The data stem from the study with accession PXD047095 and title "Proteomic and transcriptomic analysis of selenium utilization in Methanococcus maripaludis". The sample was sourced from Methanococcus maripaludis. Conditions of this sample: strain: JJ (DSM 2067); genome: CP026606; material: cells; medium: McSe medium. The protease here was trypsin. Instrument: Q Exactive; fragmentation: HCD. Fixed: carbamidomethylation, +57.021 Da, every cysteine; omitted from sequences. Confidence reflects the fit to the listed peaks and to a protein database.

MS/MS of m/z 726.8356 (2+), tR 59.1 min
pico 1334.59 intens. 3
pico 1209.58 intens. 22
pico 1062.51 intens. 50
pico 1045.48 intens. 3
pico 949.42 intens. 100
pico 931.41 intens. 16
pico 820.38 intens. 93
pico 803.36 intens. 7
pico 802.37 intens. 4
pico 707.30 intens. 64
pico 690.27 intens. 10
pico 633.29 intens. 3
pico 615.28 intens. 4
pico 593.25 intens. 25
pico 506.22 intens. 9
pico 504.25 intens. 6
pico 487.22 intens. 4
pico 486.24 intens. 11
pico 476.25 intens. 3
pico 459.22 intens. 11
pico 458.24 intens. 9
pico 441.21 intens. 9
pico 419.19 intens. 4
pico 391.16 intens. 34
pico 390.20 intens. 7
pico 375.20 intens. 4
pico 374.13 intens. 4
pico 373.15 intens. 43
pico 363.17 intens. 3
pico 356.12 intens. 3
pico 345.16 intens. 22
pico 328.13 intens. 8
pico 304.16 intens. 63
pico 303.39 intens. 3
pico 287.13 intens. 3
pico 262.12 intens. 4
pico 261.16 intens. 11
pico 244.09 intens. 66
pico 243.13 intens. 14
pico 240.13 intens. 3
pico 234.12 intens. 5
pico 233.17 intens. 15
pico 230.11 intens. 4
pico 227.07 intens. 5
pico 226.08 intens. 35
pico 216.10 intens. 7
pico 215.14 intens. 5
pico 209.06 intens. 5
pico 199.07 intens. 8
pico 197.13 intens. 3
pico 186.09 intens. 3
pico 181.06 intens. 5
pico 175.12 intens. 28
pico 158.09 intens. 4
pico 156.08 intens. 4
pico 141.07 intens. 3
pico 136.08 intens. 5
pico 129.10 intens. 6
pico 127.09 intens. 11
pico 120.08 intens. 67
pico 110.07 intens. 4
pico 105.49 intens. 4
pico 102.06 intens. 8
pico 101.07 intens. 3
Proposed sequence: ENFLELNSSDER - firm, 99%
Elemental formula: C60H93N17O25 | Precursor error: +2.6 ppm | Intensity explained: 86% | Backbone bonds with an ion: 10 of 11 | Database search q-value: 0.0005 | Protein match: Replication factor C small subunit (rfcS, Q6M044) | Species: Methanococcus maripaludis | Observed mass: 1451.657 Da | Order taken from the database: E1-N2
Fragment annotation: y1 at 175.12, y2 at 304.16, y3 at 419.19, y4 at 506.22, y5 at 593.25, y6 at 707.30, y7 at 820.38, y8 at 949.42, y9 at 1062.51, y10 at 1209.58, b2 at 244.09, b3 at 391.16, b4 at 504.25, b5 at 633.29, y1-NH3 at 158.09, y2-NH3 at 287.13, y6-NH3 at 690.27, y7-H2O at 802.37, y7-NH3 at 803.36, y8-H2O at 931.41, y9-NH3 at 1045.48, b2-H2O at 226.08, b2-NH3 at 227.07, b3-H2O at 373.15, b3-NH3 at 374.13, b4-H2O at 486.24, b4-NH3 at 487.22, b5-H2O at 615.28, a1 at 102.06, a2 at 216.10, a3 at 363.17, a4 at 476.25, LE-CO internal at 215.14, FL-CO internal at 233.17, NF-CO internal at 234.12, LE internal at 243.13, FL internal at 261.16, NF internal at 262.12, NFL internal at 375.20, FLE internal at 390.20, imm F at 120.08